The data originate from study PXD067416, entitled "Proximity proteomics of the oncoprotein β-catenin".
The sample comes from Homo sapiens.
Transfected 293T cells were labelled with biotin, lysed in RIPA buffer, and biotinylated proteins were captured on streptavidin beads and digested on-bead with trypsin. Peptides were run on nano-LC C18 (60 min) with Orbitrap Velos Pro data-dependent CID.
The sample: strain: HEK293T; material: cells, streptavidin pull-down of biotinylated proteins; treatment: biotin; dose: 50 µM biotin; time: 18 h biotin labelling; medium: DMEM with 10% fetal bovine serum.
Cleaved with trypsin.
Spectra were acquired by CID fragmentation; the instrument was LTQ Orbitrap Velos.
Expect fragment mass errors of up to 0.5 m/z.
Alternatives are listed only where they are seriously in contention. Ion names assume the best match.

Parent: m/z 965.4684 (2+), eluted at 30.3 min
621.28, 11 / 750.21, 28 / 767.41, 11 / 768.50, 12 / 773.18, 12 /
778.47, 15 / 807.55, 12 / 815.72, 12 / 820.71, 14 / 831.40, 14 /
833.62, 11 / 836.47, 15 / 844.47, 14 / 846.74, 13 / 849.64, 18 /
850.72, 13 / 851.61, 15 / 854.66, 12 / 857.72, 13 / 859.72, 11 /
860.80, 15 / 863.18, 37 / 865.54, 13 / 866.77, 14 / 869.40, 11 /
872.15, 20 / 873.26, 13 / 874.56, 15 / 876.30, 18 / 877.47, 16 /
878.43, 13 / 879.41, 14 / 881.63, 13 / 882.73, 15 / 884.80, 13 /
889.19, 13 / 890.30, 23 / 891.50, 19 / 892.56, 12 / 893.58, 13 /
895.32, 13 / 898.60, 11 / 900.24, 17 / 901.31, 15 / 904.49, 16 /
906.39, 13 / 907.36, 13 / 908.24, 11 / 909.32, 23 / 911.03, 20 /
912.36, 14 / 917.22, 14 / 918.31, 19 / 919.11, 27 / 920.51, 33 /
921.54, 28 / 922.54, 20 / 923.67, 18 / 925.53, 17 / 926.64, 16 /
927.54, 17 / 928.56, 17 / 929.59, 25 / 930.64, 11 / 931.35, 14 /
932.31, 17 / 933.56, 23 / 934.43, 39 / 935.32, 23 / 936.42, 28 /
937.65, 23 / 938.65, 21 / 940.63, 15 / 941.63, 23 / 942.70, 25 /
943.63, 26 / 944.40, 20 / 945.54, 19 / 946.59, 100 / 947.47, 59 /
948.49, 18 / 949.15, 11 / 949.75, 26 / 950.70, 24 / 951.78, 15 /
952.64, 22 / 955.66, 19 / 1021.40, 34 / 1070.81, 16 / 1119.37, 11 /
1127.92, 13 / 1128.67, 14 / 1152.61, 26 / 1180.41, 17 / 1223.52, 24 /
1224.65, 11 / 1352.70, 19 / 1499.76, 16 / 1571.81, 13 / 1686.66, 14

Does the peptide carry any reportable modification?
No, nothing to report.

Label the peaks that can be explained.
621.28 (y5), 750.21 (y6), 863.18 (y7), 934.43 (y8), 1021.40 (y9), 1223.52 (y11), 1352.70 (y12), 1499.76 (y13), 778.47 (b7), 909.32 (b8), 1180.41 (b11), 1571.81 (b14), 1686.66 (b15), 1152.61 (y10 or a11), 935.32 (y8 13C), 1224.65 (y11 13C)

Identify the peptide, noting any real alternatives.
#1 LFGLFEAMSAIEMMDPK (99%)

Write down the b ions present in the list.
b7, b8, b11, b14 and b15.